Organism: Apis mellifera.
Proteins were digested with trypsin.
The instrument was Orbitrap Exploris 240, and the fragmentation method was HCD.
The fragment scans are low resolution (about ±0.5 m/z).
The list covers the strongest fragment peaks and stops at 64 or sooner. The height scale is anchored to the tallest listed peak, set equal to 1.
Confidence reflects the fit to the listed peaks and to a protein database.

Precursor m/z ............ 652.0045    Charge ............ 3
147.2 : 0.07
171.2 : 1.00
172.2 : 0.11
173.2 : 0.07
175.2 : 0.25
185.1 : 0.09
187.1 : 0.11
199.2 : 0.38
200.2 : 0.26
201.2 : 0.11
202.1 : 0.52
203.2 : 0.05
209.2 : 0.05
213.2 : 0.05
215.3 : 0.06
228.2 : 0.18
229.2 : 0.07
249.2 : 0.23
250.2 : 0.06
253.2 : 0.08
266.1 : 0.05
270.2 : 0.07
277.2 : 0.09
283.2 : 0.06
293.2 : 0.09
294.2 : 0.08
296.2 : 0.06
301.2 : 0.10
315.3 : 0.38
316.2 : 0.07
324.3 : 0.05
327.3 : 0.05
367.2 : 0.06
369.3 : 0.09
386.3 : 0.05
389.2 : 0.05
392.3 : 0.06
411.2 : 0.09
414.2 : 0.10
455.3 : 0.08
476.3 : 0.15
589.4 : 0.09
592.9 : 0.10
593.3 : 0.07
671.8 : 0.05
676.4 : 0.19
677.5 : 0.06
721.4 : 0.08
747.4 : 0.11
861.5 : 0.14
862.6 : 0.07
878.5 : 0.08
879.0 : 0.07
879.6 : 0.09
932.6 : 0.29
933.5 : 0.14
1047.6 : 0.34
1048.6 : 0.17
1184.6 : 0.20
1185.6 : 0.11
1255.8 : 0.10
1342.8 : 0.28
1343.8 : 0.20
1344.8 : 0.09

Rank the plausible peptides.
VVSNLVSAHDANASLSVDR - near certain, 99%

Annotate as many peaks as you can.
  175.2 y(1)
  389.2 y(3)
  476.3 y(4)
  589.4 y(5)
  676.4 y(6)
  747.4 y(7)
  861.5 y(8)
  932.6 y(9)
  1047.6 y(10)
  1184.6 y(11)
  592.9 y(11)^2
  1255.8 y(12)
  1342.8 y(13)
  671.8 y(13)^2
  721.4 y(14)^2
  878.5 y(17)^2
  199.2 b(2)
  171.2 a(2)
  677.5 y(6) isotope
  862.6 y(8) isotope
  933.5 y(9) isotope
  1048.6 y(10) isotope
  1185.6 y(11) isotope
  1343.8 y(13) isotope